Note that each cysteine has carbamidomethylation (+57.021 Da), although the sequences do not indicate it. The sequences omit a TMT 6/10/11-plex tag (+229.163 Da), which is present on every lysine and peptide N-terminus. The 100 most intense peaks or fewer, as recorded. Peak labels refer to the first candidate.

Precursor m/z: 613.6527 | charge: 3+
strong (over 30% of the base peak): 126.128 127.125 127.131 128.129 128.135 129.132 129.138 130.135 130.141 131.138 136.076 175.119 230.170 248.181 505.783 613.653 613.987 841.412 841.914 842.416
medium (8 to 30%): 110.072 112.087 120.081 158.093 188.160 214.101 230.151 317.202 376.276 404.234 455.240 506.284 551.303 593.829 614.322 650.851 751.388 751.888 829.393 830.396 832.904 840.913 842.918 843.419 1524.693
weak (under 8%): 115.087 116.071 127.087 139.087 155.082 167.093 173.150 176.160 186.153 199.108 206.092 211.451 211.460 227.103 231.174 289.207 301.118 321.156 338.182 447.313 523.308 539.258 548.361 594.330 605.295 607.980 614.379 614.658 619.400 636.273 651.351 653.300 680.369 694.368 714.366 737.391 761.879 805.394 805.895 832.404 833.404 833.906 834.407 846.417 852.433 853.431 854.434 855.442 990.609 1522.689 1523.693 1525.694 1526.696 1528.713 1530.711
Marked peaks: immonium R-NH3 = 112.087, immonium F = 120.081, tag reporter = 126.128, tag reporter = 127.125, tag reporter = 127.131, tag reporter = 128.129, tag reporter = 128.135, tag reporter = 129.132, tag reporter = 129.138, tag reporter = 130.135, tag reporter = 130.141, tag reporter = 131.138, immonium Y = 136.076, y1-NH3 = 158.093, y1 = 175.119, intact tag = 230.170, intact tag 13C = 231.174, a1 = 289.207, b1 = 317.202, y2-NH3 = 321.156, y2 = 338.182, b2 = 404.234, y6²⁺ = 505.783, y6²⁺ 13C = 506.284, a3 = 523.308, y4 = 539.258, b3 = 551.303, b6²⁺ = 593.829, b6²⁺ 13C = 594.330, parent-NH3³⁺ = 607.980, parent³⁺ = 613.653, parent³⁺ 13C = 613.987, parent³⁺ 13C2 = 614.322, parent³⁺ 13C3 = 614.658, y5-NH3 = 636.273, b7²⁺ = 650.851, b7²⁺ 13C = 651.351, y5 = 653.300, b8²⁺ = 694.368, b4 = 714.366, b9²⁺ = 751.388, b9²⁺ 13C = 751.888, y10²⁺ = 761.879, b5 = 829.393, b5 13C = 830.396
Putative peptide: SSFYDKNSNYR, 99%
Modifications: only the fixed ones | Chemical formula: C76[13C]8H125N19[15N]2O25 | Theoretical neutral mass: 1837.9365 Da | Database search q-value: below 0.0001 | From protein: Phycobilisome rod-core linker polypeptide (Synpcc7942_2030, Q31LK9) | Position in protein: 92-102 | Observed mass: 1837.936 Da | Residues whose order the peaks leave open: none

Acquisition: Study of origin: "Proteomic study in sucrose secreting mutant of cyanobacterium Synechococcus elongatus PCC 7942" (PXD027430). This sample is of Synechococcus elongatus PCC 7942 = FACHB-805 origin. Proteomic analysis of a Synechococcus elongatus PCC 7942 strain engineered for inducible sucrose secretion, to see how sucrose export changes the proteome. Samples were TMT-labelled and pooled, so the single run holds several conditions mixed together. Recorded for this sample: strain: PCC 7942. Protease used: trypsin. Instrument = Q Exactive HF.